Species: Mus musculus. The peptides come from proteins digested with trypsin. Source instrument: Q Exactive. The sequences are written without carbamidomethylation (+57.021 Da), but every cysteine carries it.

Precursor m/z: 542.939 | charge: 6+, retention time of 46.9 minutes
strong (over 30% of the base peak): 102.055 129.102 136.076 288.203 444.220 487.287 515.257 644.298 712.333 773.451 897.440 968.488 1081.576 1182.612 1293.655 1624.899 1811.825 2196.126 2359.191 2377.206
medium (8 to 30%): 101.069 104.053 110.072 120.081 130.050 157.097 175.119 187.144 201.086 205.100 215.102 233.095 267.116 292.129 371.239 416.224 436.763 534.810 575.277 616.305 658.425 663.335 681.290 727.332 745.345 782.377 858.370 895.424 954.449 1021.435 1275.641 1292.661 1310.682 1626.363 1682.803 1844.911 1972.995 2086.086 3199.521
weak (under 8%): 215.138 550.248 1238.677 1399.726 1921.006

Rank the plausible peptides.
* SRAEAETMYQIKYEELQTLAGKHGDDLR (high)

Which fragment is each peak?
m/z 175.12: y1+
m/z 288.20: y2+
m/z 575.28: y5+
m/z 712.33: y6+
m/z 968.49: y9+
m/z 1081.58: y10+
m/z 1182.61: y11+
m/z 1310.68: y12+
m/z 1844.91: y16+
m/z 1973.00: y17+
m/z 2086.09: y18+
m/z 2377.21: y20+
m/z 444.22: b4+
m/z 515.26: b5+
m/z 644.30: b6+
m/z 745.35: b7+
m/z 1292.66: y12-H2O+
m/z 1293.66: y12-NH3+
m/z 2196.13: y19-H2O+
m/z 2359.19: y20-H2O+
m/z 727.33: b7-H2O+
m/z 858.37: b8-H2O+
m/z 1021.44: b9-H2O+
m/z 1811.83: b15-H2O+
m/z 416.22: a4+
m/z 616.31: a6+
m/z 187.14: int(TL-CO)
m/z 201.09: int(AE)
m/z 205.10: int(TM-CO)
m/z 215.14: int(TL)
m/z 233.10: int(TM)
m/z 292.13: int(YQ)
m/z 550.25: int(KYEE)
m/z 102.06: Imm-E
m/z 104.05: Imm-M
m/z 110.07: Imm-H
m/z 136.08: Imm-Y

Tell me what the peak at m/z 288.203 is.
m/z 288.203 corresponds to y2+, i.e. the last 2 residues (LR), charge 1+.